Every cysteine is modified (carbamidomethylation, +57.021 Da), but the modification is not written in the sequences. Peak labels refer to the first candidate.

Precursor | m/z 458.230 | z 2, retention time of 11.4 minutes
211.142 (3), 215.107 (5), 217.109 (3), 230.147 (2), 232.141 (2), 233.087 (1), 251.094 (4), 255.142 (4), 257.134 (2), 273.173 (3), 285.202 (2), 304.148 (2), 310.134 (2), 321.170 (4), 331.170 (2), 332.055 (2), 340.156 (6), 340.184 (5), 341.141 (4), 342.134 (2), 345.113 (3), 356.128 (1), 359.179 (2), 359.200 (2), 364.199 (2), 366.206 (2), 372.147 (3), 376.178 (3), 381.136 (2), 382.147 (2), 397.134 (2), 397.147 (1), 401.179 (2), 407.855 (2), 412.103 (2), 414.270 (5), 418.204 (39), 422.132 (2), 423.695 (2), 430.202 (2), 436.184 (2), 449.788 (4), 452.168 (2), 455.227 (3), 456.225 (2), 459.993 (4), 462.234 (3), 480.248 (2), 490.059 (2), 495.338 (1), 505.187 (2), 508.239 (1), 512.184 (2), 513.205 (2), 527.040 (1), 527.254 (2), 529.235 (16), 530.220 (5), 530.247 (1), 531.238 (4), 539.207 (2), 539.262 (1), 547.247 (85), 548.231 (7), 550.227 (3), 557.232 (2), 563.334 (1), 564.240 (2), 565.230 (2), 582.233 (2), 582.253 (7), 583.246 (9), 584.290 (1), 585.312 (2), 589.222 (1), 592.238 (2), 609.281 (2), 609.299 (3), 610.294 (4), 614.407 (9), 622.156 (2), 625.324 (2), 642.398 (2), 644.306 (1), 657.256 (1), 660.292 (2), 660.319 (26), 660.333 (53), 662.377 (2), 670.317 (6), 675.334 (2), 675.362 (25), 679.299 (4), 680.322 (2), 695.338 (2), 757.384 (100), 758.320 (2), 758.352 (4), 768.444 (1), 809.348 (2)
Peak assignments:
232.14,y2
418.20,y4
547.25,y5
660.33,y6
757.38,y7
401.18,y4-NH3
529.24,y5-H2O
530.22,y5-NH3
480.25,b5-H2O
211.14,internal PI
340.18,internal PIE
Best match: SAPIEGEGR
Estimated confidence: high, 99%
Chemical formula: C37H62N12O15
Calculated mass: 914.4458 Da
Share of listed intensity explained: 53%
Bonds covered: 5 of 8
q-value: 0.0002
From protein: DNA 3'-5' helicase (uvrD, A0A0H3C7U0)
Stretches of unproven order: S1-A2, G6-E7, G8-R9

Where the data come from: Biological source: Caulobacter vibrioides NA1000. Sample conditions: strain: NA1000; medium: PYE. The proteins had been digested by trypsin. The mass spectrometer used for acquisition was timsTOF Pro.